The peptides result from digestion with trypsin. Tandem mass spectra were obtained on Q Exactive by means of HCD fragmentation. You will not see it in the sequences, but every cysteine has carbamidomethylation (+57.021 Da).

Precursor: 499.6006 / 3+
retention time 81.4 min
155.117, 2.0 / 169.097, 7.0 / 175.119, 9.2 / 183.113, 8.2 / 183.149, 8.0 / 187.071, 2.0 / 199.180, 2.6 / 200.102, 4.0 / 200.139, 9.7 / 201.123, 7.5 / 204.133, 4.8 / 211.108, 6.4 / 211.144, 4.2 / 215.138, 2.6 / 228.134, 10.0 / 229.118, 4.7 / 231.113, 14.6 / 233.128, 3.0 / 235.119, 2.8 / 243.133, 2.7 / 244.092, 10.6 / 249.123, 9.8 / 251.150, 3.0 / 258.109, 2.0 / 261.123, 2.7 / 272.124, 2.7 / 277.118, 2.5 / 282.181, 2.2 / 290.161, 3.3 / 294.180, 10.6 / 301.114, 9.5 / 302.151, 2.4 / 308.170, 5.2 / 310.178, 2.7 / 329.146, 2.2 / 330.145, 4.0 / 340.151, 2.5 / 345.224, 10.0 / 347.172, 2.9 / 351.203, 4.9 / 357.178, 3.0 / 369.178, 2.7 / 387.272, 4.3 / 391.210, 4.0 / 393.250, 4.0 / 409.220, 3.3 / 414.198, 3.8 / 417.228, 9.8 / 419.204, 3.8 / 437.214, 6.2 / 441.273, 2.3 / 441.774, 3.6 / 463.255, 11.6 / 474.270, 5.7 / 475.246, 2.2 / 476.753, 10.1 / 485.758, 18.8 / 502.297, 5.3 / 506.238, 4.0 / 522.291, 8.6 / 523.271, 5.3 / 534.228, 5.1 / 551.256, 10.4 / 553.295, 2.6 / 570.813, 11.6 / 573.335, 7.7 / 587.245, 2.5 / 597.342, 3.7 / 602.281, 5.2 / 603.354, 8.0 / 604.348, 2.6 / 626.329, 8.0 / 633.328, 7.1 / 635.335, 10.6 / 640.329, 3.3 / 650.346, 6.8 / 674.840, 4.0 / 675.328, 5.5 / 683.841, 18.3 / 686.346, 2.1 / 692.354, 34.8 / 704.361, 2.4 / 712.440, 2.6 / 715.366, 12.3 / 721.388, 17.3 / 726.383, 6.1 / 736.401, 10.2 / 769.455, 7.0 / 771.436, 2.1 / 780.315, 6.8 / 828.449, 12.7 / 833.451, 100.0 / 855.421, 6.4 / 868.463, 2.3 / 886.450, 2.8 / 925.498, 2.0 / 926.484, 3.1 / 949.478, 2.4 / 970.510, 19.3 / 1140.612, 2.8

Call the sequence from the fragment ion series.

Precursor: m/z 499.6006; charge: 3+; neutral mass: 1495.780 Da.

y ions read from the C-terminal end; the starting point is water plus a proton (19.018):
y1 175.119: +156.101 = R
y3 345.224: +170.105 = a gap that could be A + V, or G + L/I
y4 474.270: +129.046 = E
y5 573.335: +99.065 = V
y6 736.401: +163.066 = Y
y7 833.451: +97.050 = P
y8 970.510: +137.059 = H
y10 1140.612: +170.102 = a gap that could be A + V, or G + L/I
Spacing between the final y ion and MH+: 356.18 = a gap (residues unknown)

Here is the b series, read from the N-terminus and starting from a proton (1.007):
b2 228.134: +227.127 = a gap that could be A + R, or L/I + N, or Q + V
b3 357.178: +129.044 = E
b4 414.198: +57.020 = G

The complement of y 970.510 lies 113.09 from b 414.198: L/I

Partial sequence: <227.127>EGLHPYVE<170.105>R. L is written for L/I.

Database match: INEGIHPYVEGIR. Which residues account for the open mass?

227.127 = IN (calculated 227.127)
170.105 = GI (calculated 170.106)
The peptide's calculated mass is 1495.778 Da.

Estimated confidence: very high, 99%
What each peak is: 175.119 -> y1, 345.224 -> y3, 474.270 -> y4, 573.335 -> y5, 736.401 -> y6, 833.451 -> y7, 417.228 -> y7 2+, 970.510 -> y8, 485.758 -> y8 2+, 1140.612 -> y10, 570.813 -> y10 2+, 635.335 -> y11 2+, 692.354 -> y12 2+, 228.134 -> b2, 357.178 -> b3, 414.198 -> b4, 476.753 -> y8-H2O 2+, 626.329 -> y11-H2O 2+, 683.841 -> y12-NH3 2+, 211.108 -> b2-NH3, 340.151 -> b3-NH3, 200.139 -> a2, 187.071 -> int(EG), 201.123 -> int(VE-CO), 229.118 -> int(VE), 233.128 -> int(PY-CO), 235.119 -> int(HP), 244.092 -> int(NE), 251.150 -> int(IH), 261.123 -> int(PY), 301.114 -> int(NEG), 308.170 -> int(GIH), 437.214 -> int(EGIH)